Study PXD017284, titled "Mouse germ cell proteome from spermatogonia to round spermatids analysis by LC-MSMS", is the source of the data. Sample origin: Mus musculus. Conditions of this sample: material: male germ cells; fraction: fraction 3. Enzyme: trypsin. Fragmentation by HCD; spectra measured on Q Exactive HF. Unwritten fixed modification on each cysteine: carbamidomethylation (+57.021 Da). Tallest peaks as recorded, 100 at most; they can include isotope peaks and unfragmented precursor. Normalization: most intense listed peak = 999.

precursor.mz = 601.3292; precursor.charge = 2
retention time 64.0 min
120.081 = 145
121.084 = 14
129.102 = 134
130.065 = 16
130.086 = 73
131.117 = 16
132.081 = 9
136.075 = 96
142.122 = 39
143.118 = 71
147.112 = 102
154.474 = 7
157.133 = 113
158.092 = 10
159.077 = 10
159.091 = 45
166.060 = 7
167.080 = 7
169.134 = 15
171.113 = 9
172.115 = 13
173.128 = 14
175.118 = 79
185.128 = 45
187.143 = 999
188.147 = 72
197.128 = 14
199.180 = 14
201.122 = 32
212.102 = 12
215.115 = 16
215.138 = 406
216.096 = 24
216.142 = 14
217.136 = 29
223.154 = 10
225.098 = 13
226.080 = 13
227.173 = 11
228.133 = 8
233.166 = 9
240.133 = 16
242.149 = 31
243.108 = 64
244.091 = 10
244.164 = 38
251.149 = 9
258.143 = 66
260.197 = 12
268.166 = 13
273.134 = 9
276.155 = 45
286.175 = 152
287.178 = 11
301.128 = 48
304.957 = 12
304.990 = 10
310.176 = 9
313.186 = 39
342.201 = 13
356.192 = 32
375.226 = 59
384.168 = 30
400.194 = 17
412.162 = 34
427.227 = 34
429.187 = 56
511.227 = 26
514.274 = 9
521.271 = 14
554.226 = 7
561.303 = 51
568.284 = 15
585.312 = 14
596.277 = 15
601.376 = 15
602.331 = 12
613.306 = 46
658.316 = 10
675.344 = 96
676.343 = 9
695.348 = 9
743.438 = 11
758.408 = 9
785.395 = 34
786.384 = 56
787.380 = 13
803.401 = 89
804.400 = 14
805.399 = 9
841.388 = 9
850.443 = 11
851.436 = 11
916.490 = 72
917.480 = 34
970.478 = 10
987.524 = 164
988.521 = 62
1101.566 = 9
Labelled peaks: 147.112 y1, 276.155 y2, 375.226 y3, 561.303 y4, 675.344 y5, 803.401 y6, 916.490 y7, 987.524 y8, 215.138 b2, 286.175 b3, 129.102 y1-H2O, 130.086 y1-NH3, 258.143 y2-H2O, 658.316 y5-NH3, 785.395 y6-H2O, 197.128 b2-H2O, 268.166 b3-H2O, 187.143 a2, 157.133 int. LA-CO, 185.128 int. LA, 215.115 int. QN-CO, 242.149 int. IQ, 243.108 int. QN, 273.134 int. NW-CO, 301.128 int. NW, 313.186 int. AIQ, 356.192 int. IQN, 400.194 int. NWV, 427.227 int. AIQN, 429.187 int. QNW, 159.091 Imm-W, 188.147 a2 13C, 216.142 b2 13C, 287.178 b3 13C, 676.343 y5 13C, 804.400 y6 13C, 805.399 y6 13C2, 988.521 y8 13C
Sequence: TLAIQNWVEK
ID confidence: firm
Molecular formula: C55H88N14O16 | Monoisotopic mass: 1200.6503 Da | Precursor mass error: -5.3 ppm | Matched intensity: 72% | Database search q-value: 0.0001 | Neutral mass: 1200.644 Da | Residues whose order the peaks leave open: T1-L2